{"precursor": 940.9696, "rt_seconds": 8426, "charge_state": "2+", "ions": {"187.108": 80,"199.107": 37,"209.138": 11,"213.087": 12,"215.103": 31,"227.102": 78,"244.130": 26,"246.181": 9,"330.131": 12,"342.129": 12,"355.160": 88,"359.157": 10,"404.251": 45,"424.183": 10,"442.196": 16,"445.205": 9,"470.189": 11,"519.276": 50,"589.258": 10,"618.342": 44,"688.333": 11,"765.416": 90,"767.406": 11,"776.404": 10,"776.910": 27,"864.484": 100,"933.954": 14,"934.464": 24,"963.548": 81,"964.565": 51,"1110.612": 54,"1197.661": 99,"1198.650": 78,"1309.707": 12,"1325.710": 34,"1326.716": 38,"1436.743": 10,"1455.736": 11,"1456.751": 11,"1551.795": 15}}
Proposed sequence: DVDPEQSFVVFVDSAVK [0.99]
Modified residues: none
Calculated monoisotopic mass: 1879.9204 Da
Intensity explained: 79%
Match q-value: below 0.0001
Organism: Bdellovibrio bacteriovorus
Precursor neutral mass: 1879.925 Da
Stretches of unproven order: D1-V2, P4-E5, S14-A15, V16-K17
Annotated peaks: 187.108: a2; 199.107: int PE-CO; 213.087: int DP; 215.103: b2; 227.102: int PE; 246.181: y2; 330.131: b3; 342.129: int DPE; 355.160: int PEQ; 404.251: y4; 442.196: int PEQS; 470.189: int DPEQ; 519.276: y5; 589.258: int PEQSF; 618.342: y6; 688.333: int PEQSFV; 765.416: y7; 767.406: y14-H2O^2+; 776.404: y14^2+; 864.484: y8; 963.548: y9; 1110.612: y10; 1197.661: y11; 1325.710: y12; 1326.716: y12 isotope; 1436.743: y13-H2O; 1551.795: y14

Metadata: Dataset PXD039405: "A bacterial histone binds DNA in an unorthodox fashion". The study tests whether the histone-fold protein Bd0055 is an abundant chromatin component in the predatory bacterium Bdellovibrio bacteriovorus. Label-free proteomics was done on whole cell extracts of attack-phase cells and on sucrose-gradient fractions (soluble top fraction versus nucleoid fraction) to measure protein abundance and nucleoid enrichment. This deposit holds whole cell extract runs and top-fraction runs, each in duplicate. Recorded for this sample: organism: Bdellovibrio bacteriovorus; material: cells; extract: whole cell extract; method: Q Exactive, HCD, 120 min gradient. For digestion, trypsin was used. Spectra were acquired by HCD fragmentation.